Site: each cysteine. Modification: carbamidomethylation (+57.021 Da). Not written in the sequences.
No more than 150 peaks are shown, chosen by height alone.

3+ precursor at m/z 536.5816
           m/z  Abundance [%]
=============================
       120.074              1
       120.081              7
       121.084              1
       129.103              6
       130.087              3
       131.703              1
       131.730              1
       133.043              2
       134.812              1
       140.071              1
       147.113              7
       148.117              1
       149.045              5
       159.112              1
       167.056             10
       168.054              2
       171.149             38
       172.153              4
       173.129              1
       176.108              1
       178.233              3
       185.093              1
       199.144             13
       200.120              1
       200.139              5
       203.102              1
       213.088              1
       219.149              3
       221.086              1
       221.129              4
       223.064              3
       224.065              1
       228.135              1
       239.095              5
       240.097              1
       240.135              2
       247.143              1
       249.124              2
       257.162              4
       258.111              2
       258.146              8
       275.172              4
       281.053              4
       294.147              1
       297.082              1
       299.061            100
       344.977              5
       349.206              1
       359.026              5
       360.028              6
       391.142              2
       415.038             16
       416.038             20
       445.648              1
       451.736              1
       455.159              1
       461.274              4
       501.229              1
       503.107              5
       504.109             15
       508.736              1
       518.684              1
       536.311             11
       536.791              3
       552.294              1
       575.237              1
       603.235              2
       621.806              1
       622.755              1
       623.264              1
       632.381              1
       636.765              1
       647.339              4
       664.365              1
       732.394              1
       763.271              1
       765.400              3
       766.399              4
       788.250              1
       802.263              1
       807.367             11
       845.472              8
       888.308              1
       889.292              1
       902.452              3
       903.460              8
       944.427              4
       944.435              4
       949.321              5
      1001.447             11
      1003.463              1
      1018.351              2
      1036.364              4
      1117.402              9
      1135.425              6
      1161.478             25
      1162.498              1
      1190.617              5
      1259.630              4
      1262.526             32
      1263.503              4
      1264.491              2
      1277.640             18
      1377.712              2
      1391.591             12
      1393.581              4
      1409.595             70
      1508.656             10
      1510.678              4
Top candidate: VVFTCGHCGESVQK (99%)
Elemental formula: C67H106N20O22S2; Precursor mass error: -0.1 ppm; Intensity explained: 45%; Bond coverage: 11 of 13; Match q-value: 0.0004; Precursor neutral mass: 1606.723 Da; Order taken from the database: G9-E10, S11-V12
Annotated peaks: [(147.113, "y1"), (275.172, "y2"), (461.274, "y4"), (647.339, "y6"), (807.367, "y7"), (944.427, "y8"), (1001.447, "y9"), (501.229, "y9^2+"), (1161.478, "y10"), (1262.526, "y11"), (1409.595, "y12"), (1508.656, "y13"), (199.144, "b2"), (129.103, "y1-H2O"), (130.087, "y1-NH3"), (257.162, "y2-H2O"), (258.146, "y2-NH3"), (1391.591, "y12-H2O"), (171.149, "a2"), (200.139, "int. VQ-CO"), (219.149, "int. VF-CO"), (221.129, "int. FT-CO"), (228.135, "int. VQ"), (247.143, "int. VF"), (249.124, "int. FT"), (120.081, "immonium F"), (133.043, "immonium C(cam)"), (121.084, "immonium F M+1"), (148.117, "y1 M+1"), (172.153, "a2 M+1")]

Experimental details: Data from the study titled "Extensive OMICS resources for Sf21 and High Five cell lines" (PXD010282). Organisms in this study: Spodoptera frugiperda and Trichoplusia ni. Recorded for this sample: strain: High Five; material: cells; extract: tryptic peptides, high pH reversed-phase prefractionated; method: MaxQuant Andromeda peak list, HCD FTMS. Enzymatic digestion was performed using trypsin. Fragment m/z values are singly charged equivalents where a charge could be assigned, and as recorded otherwise.